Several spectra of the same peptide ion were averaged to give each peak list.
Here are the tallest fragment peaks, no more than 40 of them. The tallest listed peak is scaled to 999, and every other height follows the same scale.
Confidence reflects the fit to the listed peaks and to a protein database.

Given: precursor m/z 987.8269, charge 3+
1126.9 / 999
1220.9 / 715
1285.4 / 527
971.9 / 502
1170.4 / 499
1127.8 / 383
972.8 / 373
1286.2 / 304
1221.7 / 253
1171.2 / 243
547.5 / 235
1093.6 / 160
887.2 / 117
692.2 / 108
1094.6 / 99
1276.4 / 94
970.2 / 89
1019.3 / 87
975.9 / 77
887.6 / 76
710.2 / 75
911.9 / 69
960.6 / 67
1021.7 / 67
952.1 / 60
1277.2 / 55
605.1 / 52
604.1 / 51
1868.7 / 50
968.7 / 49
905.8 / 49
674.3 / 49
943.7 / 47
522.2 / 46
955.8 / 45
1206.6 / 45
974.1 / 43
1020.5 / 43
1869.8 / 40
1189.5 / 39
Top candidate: DGGYETSPLVGIYC(+57.02)GSVLPPTIISHSNK
Confidence: highly likely, 90%
Runners-up: -
Elemental formula: C131H205N33O43S
Calculated monoisotopic mass: 2960.4590 Da
Cleavages seen: 9 of 27
Source protein: Cubilin (Cubn, O70244)
Order not fixed by the main ion series: D1-Y4, P8-L9, G11-I12, Y13-V17, P19-K28
Annotated peaks: [(522.2, "b5"), (547.5, "y10++"), (604.1, "y11++"), (605.1, "b6-H2O"), (692.2, "b7-H2O"), (710.2, "b7"), (887.2, "y16++"), (971.9, "y18++"), (1019.3, "b10"), (1021.7, "y19++"), (1093.6, "y10"), (1094.6, "y10 M+1"), (1126.9, "y21++"), (1170.4, "y22++"), (1189.5, "b12"), (1206.6, "y11"), (1220.9, "y23++"), (1276.4, "y24-H2O++"), (1285.4, "y24++"), (1868.7, "b18"), (1869.8, "b18 M+1")]

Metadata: Sample source (organism): Rattus norvegicus. Fragmentation | CID. Low-resolution MS/MS; allow 0.5 m/z on fragment masses.